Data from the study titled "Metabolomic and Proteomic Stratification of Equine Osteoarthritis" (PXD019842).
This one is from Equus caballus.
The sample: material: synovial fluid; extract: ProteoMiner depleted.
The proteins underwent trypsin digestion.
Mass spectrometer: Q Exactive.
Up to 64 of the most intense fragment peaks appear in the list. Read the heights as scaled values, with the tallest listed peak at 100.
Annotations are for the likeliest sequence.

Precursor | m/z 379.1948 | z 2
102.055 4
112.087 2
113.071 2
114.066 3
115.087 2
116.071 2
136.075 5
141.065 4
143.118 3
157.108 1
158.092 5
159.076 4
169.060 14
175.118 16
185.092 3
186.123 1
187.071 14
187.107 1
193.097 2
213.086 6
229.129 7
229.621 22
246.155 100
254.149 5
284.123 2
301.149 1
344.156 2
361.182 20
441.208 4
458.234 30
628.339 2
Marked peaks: 175.118 = y1 +R, 246.155 = y2 +A, 361.182 = y3 +D, 458.234 = y4 +P, 229.621 = y4^2, 628.339 = y6 +GI, 187.071 = b2 +EG, 157.108 = y1-18, 158.092 = y1-17, 229.129 = y2-17, 344.156 = y3-17, 441.208 = y4-17, 169.060 = b2-18, 102.055 = a1, 159.076 = a2, 185.092 = internal PD-28, 213.086 = internal PD, 284.123 = internal PDA, 112.087 = immonium R-17
Candidate: EGIPDAR [0.99]
PTMs: none | Chemical formula: C31H52N10O12 | Calculated monoisotopic mass: 756.3766 Da | Precursor error: -2.1 ppm | Source protein: Complement C3 (C3, A0A9L0RG95) | Precursor neutral mass: 756.375 Da